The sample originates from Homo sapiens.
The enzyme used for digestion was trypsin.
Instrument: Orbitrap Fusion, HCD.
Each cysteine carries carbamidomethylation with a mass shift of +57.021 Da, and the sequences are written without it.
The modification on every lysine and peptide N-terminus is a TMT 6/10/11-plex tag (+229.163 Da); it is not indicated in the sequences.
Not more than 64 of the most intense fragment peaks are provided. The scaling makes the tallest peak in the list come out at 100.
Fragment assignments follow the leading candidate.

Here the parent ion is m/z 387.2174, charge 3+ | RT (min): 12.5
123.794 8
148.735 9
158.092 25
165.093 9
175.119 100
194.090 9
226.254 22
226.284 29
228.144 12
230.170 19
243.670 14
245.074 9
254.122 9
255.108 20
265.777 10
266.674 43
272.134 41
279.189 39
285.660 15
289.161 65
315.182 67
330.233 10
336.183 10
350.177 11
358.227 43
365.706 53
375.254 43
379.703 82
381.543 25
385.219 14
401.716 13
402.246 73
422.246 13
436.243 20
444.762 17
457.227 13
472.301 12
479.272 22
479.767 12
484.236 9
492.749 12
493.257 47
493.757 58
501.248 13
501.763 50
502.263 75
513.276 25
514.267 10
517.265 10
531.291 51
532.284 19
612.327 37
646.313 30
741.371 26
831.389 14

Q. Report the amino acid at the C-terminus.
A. Arginine, written R.

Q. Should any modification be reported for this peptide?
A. None.

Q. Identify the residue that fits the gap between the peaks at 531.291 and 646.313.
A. That is a gap of 115.022, so it matches aspartate (D) (residue mass 115.027).

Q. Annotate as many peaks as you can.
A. 158.092 y1-NH3, 175.119 y1, 230.170 tag ion, 272.134 y2-NH3, 289.161 y2, 315.182 b3^2, 330.233 a1, 358.227 b1, 379.703 b4^2, 381.543 precursor-NH3^3, 385.219 y3-NH3, 401.716 y6^2, 402.246 y3, 436.243 b5^2, 513.276 y4-H2O, 514.267 y4-NH3, 531.291 y4, 612.327 b3-NH3, 646.313 y5, 741.371 b4-NH3

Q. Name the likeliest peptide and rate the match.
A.
1) QRDELNR | 0.99

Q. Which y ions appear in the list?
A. y1, y2, y3, y4, y5 and y6.

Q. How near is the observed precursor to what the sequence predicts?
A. We calculate m/z 387.2176, so the error is -0.4 ppm.

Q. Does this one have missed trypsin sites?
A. The number of missed sites is 1: after R2.